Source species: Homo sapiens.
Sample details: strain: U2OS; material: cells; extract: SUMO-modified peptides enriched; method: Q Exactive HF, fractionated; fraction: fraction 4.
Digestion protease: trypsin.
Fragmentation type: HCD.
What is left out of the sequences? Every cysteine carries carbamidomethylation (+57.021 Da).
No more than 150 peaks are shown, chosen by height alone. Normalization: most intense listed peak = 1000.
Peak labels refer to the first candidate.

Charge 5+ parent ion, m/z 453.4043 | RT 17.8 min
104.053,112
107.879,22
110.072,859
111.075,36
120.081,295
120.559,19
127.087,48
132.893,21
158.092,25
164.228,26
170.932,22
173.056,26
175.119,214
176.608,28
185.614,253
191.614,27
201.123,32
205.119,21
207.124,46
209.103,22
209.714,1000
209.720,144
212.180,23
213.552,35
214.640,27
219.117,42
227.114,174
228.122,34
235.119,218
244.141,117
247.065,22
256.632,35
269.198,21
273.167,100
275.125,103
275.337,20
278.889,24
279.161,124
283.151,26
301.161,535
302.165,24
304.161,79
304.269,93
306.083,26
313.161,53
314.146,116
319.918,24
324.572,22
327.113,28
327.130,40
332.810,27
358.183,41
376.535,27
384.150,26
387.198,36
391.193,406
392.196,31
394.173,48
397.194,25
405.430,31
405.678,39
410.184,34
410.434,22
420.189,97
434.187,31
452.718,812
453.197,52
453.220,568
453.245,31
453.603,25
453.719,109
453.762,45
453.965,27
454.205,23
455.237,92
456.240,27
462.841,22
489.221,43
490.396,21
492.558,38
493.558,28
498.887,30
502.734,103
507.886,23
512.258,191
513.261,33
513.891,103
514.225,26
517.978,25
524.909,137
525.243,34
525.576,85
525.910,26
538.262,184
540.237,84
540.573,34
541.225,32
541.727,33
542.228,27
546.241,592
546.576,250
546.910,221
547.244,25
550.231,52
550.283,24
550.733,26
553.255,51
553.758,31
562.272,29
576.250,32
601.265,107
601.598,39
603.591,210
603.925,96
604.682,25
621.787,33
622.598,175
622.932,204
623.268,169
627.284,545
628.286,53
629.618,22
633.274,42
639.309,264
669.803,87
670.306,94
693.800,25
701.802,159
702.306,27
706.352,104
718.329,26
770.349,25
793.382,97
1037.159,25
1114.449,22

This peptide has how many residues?
20 amino acid residues.

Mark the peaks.
175.12 [y1+ +R], 304.16 [y2+ +E], 391.19 [y3+ +S], 538.26 [y4+ +F], 639.31 [y5+ +T], 770.35 [y6+ +M], 502.73 [y8++ +PH], 633.27 [y10++ +M(+15.99)N], 701.80 [y11++ +H], 513.89 [y12+++ +H], 546.24 [y13+++ +P], 603.59 [y15+++ +GD], 622.60 [y16+++ +G], 244.14 [b2+ +SR], 301.16 [b3+ +G], 455.24 [b5+ +PG], 228.12 [b5++], 512.26 [b6+ +G], 256.63 [b6++], 627.28 [b7+ +D], 314.15 [b7++], 158.09 [y1-NH3+], 669.80 [y11-CH4SO++], 227.11 [b2-NH3+], 283.15 [b3-H2O+], 219.12 [b5-H2O++], 273.17 [a3+], 173.06 [internal GD], 207.12 [internal PH-CO], 235.12 [internal PH], 275.13 [internal HH], 327.13 [internal PGGD], 104.05 [imm. M], 110.07 [imm. H], 120.08 [imm. F], 111.08 [imm. H iso1], 302.17 [b3+ iso1], 392.20 [y3+ iso1], 456.24 [b5+ iso1], 513.26 [b6+ iso1], 514.23 [y12+++ iso1], 546.58 [y13+++ iso1], 546.91 [y13+++ iso2], 547.24 [y13+++ iso3], 603.93 [y15+++ iso1], 622.93 [y16+++ iso1], 623.27 [y16+++ iso2], 628.29 [b7+ iso1], 670.31 [y11-CH4SO++ iso1], 702.31 [y11++ iso1]

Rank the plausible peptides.
SRGPGGDPHHM(+15.99)NPHMTFSER
How sure: very strong
Could also be: none in contention

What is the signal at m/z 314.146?
That peak, m/z 314.146, is b7++: the first 7 residues (SRGPGGD), charge 2+.

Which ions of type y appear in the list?
y1, y2, y3, y4, y5, y6, y8, y10, y11, y12, y13, y15 and y16.

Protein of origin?
Transcription factor 20 (TCF20, Q9UGU0), residues 1023 to 1042.